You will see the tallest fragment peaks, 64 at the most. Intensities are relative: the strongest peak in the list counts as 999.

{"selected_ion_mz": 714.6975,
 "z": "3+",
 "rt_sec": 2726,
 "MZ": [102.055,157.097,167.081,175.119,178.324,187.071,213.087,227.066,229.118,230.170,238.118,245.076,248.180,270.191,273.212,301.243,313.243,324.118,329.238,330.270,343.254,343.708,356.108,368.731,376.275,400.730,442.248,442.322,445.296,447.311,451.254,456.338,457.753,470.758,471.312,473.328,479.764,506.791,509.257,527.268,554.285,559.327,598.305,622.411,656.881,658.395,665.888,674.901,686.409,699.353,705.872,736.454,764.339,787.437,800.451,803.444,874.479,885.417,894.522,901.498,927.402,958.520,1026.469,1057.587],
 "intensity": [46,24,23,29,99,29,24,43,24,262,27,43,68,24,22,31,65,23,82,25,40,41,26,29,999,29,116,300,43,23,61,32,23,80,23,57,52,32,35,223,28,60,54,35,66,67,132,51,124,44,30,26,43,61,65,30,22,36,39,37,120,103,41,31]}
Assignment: [TMT6plex]-VLPM[Oxidation]NTGVEAGETAC[Trioxidation]K[TMT6plex] (high, 90%)
Modified residues: a TMT 6/10/11-plex tag on the N-terminus, oxidation on M4, trioxidation on C15 and a TMT 6/10/11-plex tag on K16
Elemental formula: C83[13C]8H154N20[15N]2O32S2
Monoisotopic mass: 2141.0750 Da
Mass error: -2.0 ppm
Share of listed intensity explained: 57%
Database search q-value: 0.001
From protein: Ornithine aminotransferase, mitochondrial (Oat, P29758)
Precursor neutral mass: 2141.071 Da
Order taken from the database: P3-M4, E9-A10, G11-E12
Peak annotations: 102.055: imm E; 157.097: internal GV; 187.071: internal GE; 229.118: internal VE; 230.170: intact tag; 301.243: a1; 329.238: b1; 376.275: y1; 442.322: b2; 509.257: y2-H2O; 527.268: y2; 598.305: y3; 622.411: b4-CH4SO; 686.409: b4; 699.353: y4; 736.454: b5-CH4SO; 800.451: b5; 885.417: y6; 894.522: b7-CH4SO; 901.498: b6; 958.520: b7; 1057.587: b8

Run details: The sample originates from Mus musculus. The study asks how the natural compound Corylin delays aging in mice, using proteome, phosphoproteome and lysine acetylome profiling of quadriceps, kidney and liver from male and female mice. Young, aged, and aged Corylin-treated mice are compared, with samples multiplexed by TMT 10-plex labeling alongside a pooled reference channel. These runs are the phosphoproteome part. Proteins were proteolysed with trypsin. For these measurements the instrument was Orbitrap Fusion Lumos.